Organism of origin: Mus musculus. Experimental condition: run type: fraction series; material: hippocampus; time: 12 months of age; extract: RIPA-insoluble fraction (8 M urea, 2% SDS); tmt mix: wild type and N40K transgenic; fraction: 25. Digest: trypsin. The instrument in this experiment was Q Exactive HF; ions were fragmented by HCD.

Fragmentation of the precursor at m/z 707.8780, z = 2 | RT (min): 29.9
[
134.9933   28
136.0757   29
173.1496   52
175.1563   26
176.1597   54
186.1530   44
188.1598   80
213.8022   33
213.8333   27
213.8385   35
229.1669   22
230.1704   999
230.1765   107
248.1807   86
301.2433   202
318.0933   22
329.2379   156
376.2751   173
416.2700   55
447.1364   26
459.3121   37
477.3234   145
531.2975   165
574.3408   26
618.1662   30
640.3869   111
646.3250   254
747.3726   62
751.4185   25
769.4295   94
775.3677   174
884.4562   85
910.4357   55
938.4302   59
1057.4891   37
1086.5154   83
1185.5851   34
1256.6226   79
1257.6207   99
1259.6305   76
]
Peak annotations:
ion	m/z
y1	376.2751
y2	477.3234
y3	640.3869
y4	769.4295
y5	884.4562
y7	1086.5154
b1	329.2379
b2	416.2700
b3	531.2975
b4	646.3250
b5	775.3677
b6	938.4302
y2-H2O	459.3121
y4-H2O	751.4185
a1	301.2433
a5	747.3726
a6	910.4357
internal SDD	318.0933
internal SDDE	447.1364
imm(Y)	136.0757
tag ion	230.1704
Candidates:
1) [+229.1629]-VSDDEYTK[+229.1629] - secure, 99%
Mass error: +1.5 ppm | Share of listed intensity explained: 76% | Backbone bonds with an ion: 7 of 7 | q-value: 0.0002 | Residues whose order the peaks leave open: none